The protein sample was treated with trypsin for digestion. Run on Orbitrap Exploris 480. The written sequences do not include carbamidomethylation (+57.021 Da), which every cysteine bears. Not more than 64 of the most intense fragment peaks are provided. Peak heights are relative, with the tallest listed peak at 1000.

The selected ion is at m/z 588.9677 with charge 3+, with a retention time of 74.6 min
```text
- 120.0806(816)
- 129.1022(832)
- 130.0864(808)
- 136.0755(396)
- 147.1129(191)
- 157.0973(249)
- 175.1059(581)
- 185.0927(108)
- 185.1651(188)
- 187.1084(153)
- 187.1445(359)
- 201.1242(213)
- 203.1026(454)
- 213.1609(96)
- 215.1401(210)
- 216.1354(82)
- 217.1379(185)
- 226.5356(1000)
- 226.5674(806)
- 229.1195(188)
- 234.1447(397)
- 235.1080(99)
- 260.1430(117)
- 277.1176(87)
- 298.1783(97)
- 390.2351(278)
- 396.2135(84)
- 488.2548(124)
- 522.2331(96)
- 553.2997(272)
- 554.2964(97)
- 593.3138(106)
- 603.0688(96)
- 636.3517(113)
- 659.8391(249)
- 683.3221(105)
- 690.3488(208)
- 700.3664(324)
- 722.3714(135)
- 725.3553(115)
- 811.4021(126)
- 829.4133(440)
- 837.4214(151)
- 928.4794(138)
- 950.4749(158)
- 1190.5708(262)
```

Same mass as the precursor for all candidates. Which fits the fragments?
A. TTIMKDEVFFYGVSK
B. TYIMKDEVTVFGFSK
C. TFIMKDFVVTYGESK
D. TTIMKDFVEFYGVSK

Best fit: D
Ion types: b and y; matched: 10 for A, 2 for B, 2 for C and 13 for D.

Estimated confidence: very strong
Fragment assignments: 120.0806 (Imm-F) | 129.1022 (y1-H2O) | 130.0864 (y1-NH3) | 136.0755 (Imm-Y) | 147.1129 (y1) | 157.0973 (int GV) | 175.1059 (a2) | 185.0927 (b2-H2O) | 187.1084 (y4-NH3++) | 187.1445 (int TI-CO) | 201.1242 (int VE-CO) | 203.1026 (b2) | 215.1401 (int TI) | 216.1354 (y2-H2O) | 229.1195 (int VE) | 234.1447 (y2) | 260.1430 (int MK) | 277.1176 (int EF) | 298.1783 (b3-H2O) | 390.2351 (y4) | 488.2548 (int IMKD) | 553.2997 (y5) | 659.8391 (y11++) | 690.3488 (b6) | 700.3664 (y6) | 725.3553 (y12++) | 811.4021 (y7-H2O) | 829.4133 (y7) | 837.4214 (b7) | 928.4794 (y8) | 1190.5708 (y10)